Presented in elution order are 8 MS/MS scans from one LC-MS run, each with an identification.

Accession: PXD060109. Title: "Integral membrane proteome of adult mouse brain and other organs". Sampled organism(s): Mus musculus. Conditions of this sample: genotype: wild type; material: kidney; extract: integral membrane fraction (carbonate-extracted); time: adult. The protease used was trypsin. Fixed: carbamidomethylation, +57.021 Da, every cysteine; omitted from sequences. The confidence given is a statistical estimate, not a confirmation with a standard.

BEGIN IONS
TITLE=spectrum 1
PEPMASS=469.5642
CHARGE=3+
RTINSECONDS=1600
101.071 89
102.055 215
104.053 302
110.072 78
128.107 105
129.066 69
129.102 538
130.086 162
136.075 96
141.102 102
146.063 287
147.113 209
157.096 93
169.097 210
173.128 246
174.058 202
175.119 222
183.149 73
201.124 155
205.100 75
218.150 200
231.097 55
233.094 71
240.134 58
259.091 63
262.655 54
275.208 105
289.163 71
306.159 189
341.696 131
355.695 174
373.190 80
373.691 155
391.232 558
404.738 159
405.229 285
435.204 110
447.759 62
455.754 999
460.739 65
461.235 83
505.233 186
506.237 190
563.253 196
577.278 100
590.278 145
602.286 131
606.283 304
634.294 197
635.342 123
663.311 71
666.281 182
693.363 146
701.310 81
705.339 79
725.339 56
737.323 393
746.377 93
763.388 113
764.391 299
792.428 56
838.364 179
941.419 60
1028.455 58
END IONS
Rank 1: APIPSSEGNGQHGR
Confidence in the match: probable, 90%
Fragment assignments: 175.119 y1; 102.055 E immonium; 169.097 b2; 563.253 y11++; 141.102 a2; 101.071 Q immonium; 110.072 H immonium; 941.419 y9; 1028.455 y10; 725.339 y7

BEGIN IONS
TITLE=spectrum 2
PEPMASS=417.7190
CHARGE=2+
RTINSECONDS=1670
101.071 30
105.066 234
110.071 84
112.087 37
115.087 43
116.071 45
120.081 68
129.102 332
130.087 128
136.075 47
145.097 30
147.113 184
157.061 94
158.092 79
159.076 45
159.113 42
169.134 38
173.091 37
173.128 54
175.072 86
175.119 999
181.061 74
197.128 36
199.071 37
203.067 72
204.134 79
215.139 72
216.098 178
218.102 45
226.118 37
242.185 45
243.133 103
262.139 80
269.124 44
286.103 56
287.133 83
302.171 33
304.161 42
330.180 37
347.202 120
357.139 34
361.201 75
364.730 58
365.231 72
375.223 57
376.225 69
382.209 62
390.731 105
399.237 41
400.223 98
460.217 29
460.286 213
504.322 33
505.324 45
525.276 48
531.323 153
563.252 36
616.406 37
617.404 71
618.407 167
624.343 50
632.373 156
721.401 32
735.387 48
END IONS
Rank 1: SDTALTAR
Confidence in the match: confident, 99%
Fragment assignments: 175.119 y1; 460.286 y4; 632.373 y6; 531.323 y5; 347.202 y3; 175.072 a2; 158.092 y1-NH3; 203.067 b2; 286.103 b3-H2O; 330.180 y3-NH3; 112.087 R-NH3 immonium; 357.139 b4-H2O

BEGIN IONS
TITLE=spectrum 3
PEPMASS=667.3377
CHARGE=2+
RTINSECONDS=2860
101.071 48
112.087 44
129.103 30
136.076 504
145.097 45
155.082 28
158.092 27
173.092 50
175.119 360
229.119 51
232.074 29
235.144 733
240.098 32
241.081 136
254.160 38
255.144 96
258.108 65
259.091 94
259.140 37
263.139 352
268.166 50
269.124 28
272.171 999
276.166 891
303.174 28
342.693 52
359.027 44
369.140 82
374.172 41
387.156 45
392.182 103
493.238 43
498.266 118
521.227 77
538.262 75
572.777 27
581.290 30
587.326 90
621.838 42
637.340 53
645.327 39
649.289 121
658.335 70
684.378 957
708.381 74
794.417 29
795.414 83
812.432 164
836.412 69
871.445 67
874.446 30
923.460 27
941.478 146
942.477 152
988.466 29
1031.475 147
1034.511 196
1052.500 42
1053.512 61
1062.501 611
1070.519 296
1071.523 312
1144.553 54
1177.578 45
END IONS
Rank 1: ATLCYARPEPR
Confidence in the match: probable, 90%
Fragment assignments: 272.171 y2; 1062.501 b9; 136.076 Y immonium; 175.119 y1; 1034.511 a9; 1031.475 y8-NH3; 498.266 y4; 255.144 y2-NH3; 708.381 y6-NH3; 658.335 precursor-H2O++; 836.412 b7; 871.445 y7-NH3; 1144.553 y9-NH3; 637.340 y5-NH3; 173.092 b2; 268.166 b3-H2O; 145.097 a2; 112.087 R-NH3 immonium; 254.160 y2-H2O; 581.290 y9++; 155.082 b2-H2O; 572.777 y9-NH3++; 158.092 y1-NH3

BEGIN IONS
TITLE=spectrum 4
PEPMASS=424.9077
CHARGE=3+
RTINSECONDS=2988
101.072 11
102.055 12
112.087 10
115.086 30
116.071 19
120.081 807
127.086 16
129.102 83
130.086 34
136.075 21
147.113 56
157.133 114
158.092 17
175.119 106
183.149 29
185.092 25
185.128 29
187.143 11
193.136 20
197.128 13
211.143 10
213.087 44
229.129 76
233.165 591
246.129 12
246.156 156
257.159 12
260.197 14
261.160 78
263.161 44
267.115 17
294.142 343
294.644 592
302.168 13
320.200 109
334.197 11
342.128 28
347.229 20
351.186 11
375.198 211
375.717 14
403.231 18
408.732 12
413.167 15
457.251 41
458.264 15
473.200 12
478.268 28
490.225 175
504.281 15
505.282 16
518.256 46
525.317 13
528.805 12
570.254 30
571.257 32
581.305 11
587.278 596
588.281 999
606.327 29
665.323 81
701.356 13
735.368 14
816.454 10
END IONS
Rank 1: GKRDPIQMSLK
Confidence in the match: probable, 90%
Fragment assignments: 129.102 y1-H2O; 229.129 b4++; 147.113 y1; 457.251 b4; 130.086 y1-NH3; 606.327 y5; 478.268 y4; 347.229 y3; 260.197 y2; 408.732 y7++; 334.197 b6++; 101.072 Q immonium; 112.087 R-NH3 immonium

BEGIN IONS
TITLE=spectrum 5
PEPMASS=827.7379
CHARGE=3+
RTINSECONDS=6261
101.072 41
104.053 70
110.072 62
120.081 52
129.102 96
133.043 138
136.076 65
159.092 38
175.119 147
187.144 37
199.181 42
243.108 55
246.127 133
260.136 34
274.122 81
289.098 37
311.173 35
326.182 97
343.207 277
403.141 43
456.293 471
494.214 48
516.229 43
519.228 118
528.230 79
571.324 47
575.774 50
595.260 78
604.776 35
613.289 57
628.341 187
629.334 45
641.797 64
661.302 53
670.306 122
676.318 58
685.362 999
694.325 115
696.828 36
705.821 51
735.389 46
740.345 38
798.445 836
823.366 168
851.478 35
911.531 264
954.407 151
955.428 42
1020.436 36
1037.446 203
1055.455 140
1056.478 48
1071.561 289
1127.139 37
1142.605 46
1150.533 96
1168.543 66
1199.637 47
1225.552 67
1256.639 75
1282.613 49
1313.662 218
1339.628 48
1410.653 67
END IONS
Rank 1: NNQHTVEMTLGGGACIIGGDLPAR
Confidence in the match: confident, 99%
Fragment assignments: 685.362 y7; 798.445 y8; 456.293 y4; 1071.561 y10; 343.207 y3; 911.531 y9; 1313.662 y14; 1037.446 b9-H2O; 628.341 y6; 823.366 b7; 954.407 b8; 175.119 y1; 1055.455 b9; 133.043 C(cam) immonium; 246.127 internal-CI-CO; 670.306 b13++; 519.228 b9-H2O++; 694.325 b6; 326.182 y3-NH3; 1150.533 b10-H2O; 274.122 internal-CI; 528.230 b9++; 595.260 b5; 1256.639 y13; 104.053 M immonium; 1225.552 b11; 1410.653 b14; 1168.543 b10; 641.797 b12++; 110.072 H immonium; 676.318 b6-H2O; 613.289 b11++; 243.108 internal-NQ; 661.302 b13-H2O++; 705.821 b14++; 575.774 b10-H2O++; 494.214 b4; 571.324 y5; 1199.637 y12; 1142.605 y11; 101.072 Q immonium; 289.098 internal-GAC; 696.828 b14-H2O++; 604.776 b11-NH3++

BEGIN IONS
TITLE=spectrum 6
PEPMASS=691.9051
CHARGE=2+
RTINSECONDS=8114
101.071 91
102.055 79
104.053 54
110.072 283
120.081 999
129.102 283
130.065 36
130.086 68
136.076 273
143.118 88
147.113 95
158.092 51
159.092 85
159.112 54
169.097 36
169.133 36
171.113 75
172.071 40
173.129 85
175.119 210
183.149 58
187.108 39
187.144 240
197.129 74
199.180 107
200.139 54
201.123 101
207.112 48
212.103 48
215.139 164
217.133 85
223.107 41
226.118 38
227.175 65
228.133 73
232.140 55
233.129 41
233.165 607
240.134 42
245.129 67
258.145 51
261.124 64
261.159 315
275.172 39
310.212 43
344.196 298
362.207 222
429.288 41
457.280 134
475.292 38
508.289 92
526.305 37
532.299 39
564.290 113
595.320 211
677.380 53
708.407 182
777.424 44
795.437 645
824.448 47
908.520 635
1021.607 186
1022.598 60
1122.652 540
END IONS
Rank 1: FITILSISYLGR
Confidence in the match: confident, 99%
Fragment assignments: 120.081 F immonium; 795.437 y7; 908.520 y8; 233.165 a2; 1122.652 y10; 261.159 b2; 344.196 b3-H2O; 136.076 Y immonium; 187.144 internal-IT-CO; 362.207 b3; 595.320 y5; 175.119 y1; 1021.607 y9; 708.407 y6; 215.139 internal-IT; 457.280 b4-H2O; 199.180 internal-IL-CO; 201.123 internal-LS; 508.289 y4; 143.118 internal-LG-CO; 173.129 internal-LS-CO; 171.113 internal-LG; 197.129 internal-IT-H2O; 227.175 internal-IL; 232.140 y2; 158.092 y1-NH3; 777.424 y7-H2O; 475.292 b4

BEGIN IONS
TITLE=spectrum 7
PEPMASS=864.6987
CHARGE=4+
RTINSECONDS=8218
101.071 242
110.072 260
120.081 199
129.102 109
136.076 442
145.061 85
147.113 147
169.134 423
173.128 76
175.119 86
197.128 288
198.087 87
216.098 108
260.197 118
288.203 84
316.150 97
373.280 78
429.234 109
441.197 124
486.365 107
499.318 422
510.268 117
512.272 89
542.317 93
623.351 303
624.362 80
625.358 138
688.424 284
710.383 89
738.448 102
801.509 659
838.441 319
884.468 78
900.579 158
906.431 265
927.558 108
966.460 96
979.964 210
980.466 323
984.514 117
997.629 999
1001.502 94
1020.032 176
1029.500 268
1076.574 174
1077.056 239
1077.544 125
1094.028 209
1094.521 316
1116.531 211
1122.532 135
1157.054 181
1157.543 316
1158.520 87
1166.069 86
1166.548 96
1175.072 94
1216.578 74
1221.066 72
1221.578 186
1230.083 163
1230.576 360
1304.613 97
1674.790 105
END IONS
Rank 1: [Gln->pyro-Glu]-QREILSQYDSTIQEHFVEGSQPVLSDLLLK
Confidence in the match: confident, 99%
Fragment assignments: 997.629 y9; 801.509 y7; 136.076 Y immonium; 169.134 internal-PV-CO; 499.318 y9++; 1230.576 b21++ isotope; 980.466 b16++ isotope; 838.441 b7; 1157.543 b20-NH3++; 1094.521 b18++ isotope; 623.351 b5; 197.128 internal-PV; 688.424 y6; 1029.500 b17++; 906.431 b15++; 110.072 H immonium; 101.071 Q immonium; 1116.531 b9; 979.964 b16++; 1094.028 b18++; 120.081 F immonium; 1221.578 b21-H2O++ isotope; 1230.083 b21++; 900.579 y8; 147.113 y1; 625.358 internal-PVLSDL; 1122.532 b19++; 260.197 y2; 510.268 b4; 429.234 internal-LSDL; 129.102 y1-H2O; 216.098 internal-SQ; 486.365 y4; 1674.790 b14; 1304.613 b11; 316.150 internal-LSD; 1001.502 b8; 512.272 internal-PVLSD; 710.383 b6; 198.087 internal-SQ-H2O; 145.061 internal-GS; 373.280 y3; 1221.066 b21-H2O++

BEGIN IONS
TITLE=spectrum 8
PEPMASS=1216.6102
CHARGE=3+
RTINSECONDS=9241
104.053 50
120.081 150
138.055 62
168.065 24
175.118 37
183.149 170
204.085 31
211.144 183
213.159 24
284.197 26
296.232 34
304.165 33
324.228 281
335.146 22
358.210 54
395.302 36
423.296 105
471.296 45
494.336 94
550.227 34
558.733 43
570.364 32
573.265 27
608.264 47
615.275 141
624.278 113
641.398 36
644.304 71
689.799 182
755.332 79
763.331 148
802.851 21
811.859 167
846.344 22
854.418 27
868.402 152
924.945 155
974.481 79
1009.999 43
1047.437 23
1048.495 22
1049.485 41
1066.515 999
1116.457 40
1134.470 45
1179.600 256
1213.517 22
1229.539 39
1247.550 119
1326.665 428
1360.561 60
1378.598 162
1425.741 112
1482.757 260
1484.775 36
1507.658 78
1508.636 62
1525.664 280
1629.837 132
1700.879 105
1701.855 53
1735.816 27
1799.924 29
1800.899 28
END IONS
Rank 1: TPNPYASDNSSLMFPILVAFGVFIPTLFCLCR
Confidence in the match: probable, 95%
Not ruled out: PTNPYASDNSSLMFPILVAFGVFIPTLFCLCR (unlikely, 5%)
Two adjacent residues could be the other way round.
Fragment assignments, assuming the first: 1066.515 y8; 1326.665 y10; 324.228 internal-PIL; 1525.664 b14; 1482.757 y12; 1179.600 y9; 211.144 internal-PI; 183.149 internal-PI-CO; 1378.598 b13; 868.402 y6; 120.081 F immonium; 1629.837 y13; 1247.550 b12; 1425.741 y11; 1700.879 y14; 423.296 internal-PILV; 494.336 internal-PILVA; 755.332 y5; 1507.658 b14-H2O; 644.304 b6; 1508.636 b14-NH3; 358.210 internal-FPI; 104.053 M immonium; 608.264 y4; 471.296 internal-FPIL; 1134.470 b11; 1049.485 y8-NH3; 1116.457 b11-H2O; 1229.539 b12-H2O; 175.118 y1; 641.398 internal-PILVAF; 304.165 internal-FGV; 1799.924 y15; 573.265 b5; 1735.816 b16; 284.197 internal-LVA; 213.159 internal-LV; 1047.437 b10; 335.146 y2; 1048.495 y8-H2O